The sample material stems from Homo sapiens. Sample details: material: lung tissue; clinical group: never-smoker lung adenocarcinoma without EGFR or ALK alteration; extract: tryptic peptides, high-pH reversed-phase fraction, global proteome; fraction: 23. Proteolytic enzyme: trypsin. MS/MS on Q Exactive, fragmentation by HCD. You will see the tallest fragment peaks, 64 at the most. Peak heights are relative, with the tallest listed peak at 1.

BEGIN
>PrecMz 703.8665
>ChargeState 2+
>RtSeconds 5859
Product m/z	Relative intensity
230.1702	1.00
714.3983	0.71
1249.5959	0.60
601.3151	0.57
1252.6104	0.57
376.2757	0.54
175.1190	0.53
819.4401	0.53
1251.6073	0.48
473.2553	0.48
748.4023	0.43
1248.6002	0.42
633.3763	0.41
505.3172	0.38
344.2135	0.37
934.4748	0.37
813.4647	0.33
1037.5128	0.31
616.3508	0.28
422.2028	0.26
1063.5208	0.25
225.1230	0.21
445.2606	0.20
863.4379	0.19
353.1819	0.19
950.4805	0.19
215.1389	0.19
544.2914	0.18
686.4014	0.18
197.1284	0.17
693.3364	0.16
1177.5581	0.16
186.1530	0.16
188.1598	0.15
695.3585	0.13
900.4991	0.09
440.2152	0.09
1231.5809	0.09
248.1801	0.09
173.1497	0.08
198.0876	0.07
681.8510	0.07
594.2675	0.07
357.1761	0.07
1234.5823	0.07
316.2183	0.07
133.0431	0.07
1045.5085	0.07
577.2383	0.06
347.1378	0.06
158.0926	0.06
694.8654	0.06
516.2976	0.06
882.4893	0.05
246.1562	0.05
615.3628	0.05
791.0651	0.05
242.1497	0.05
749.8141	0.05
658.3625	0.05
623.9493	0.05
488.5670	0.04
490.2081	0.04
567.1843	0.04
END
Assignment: [TMT6plex]-NEAGIVSC[Carbamidomethyl]TAR 99%
Formula: C54[13C]4H100N17[15N]O20S
Precursor error: -0.1 ppm
Intensity explained: 46%
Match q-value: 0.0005
Neutral mass: 1405.718 Da
Order taken from the database: C8-T9
Ion assignments: {"y1": 175.1190, "y2": 246.1562, "y5": 594.2675, "y6": 693.3364, "y8": 863.4379, "y9": 934.4748, "y10": 1063.5208, "b1": 344.2135, "b2": 473.2553, "b3": 544.2914, "b4": 601.3151, "b5": 714.3983, "b6": 813.4647, "b7": 900.4991, "y1-NH3": 158.0926, "y4-NH3": 490.2081, "y5-NH3": 577.2383, "y10-H2O": 1045.5085, "b7-H2O": 882.4893, "a1": 316.2183, "a2": 445.2606, "a3": 516.2976, "a5": 686.4014, "prec-H2O++": 694.8654, "prec-NH3++": 695.3585, "internal AGI": 242.1497, "internal VSC[Carbamidomethyl]": 347.1378, "C(cam) immonium": 133.0431, "tag ion": 230.1702}